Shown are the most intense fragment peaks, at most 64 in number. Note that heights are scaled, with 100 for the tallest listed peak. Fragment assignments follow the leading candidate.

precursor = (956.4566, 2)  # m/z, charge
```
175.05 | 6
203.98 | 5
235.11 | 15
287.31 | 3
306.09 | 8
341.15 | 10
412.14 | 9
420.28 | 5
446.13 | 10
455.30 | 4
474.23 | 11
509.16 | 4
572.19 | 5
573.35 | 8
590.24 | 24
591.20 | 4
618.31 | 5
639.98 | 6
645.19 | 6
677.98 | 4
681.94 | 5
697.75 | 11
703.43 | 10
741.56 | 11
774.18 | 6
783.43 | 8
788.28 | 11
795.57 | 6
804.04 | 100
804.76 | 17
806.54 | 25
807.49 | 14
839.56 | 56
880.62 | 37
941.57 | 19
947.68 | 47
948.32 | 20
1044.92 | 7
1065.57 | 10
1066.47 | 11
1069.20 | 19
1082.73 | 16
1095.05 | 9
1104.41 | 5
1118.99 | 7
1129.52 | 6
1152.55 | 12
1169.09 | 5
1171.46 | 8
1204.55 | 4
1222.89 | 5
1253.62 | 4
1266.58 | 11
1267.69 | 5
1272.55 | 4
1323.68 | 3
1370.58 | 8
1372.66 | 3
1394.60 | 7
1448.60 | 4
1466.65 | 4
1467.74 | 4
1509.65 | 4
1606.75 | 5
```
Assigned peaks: 175.05 (y1 +R); 446.13 (y4 +PSS); 590.24 (y6 +GS); 703.43 (y7 +I); 1065.57 (y11); 1152.55 (y12 +S); 1266.58 (y13 +N); 1394.60 (y14 +K); 697.75 (y14^2); 1509.65 (y15 +D); 1606.75 (y16 +P); 804.04 (y16^2); 839.56 (y17^2 +A); 235.11 (b2 +YA); 306.09 (b3 +A); 1466.65 (b15); 572.19 (y6-H2O); 573.35 (y6-NH3); 1448.60 (b15-H2O); 618.31 (a6); 947.68 (p-H2O^2); 948.32 (p-NH3^2); 591.20 (y6 iso1); 1267.69 (y13 iso1); 1467.74 (b15 iso1)
Best match: YAAPDKNSSSSTIGSPSSR
Estimated probability: 0.99
PTMs: none
Molecular formula: C78H126N24O32
Mass error: +0.9 ppm
Backbone bonds with an ion: 11 of 18
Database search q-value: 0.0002
Source protein: Vacuolar protein sorting 13D (Vps13d, B1ART2)
Order not fixed by the main ion series: Y1-A2, S9-T12, G14-S15, P16-S18

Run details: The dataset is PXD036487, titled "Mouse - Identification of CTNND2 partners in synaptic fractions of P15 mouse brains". The sample under study is from Mus musculus. Sample details: strain: Swiss; material: brain synaptic membrane fraction; time: postnatal day 15. Proteolytic enzyme: trypsin. MS/MS on Orbitrap Fusion, fragmentation by HCD. Fragment masses are of low resolution, good to about 0.5 m/z.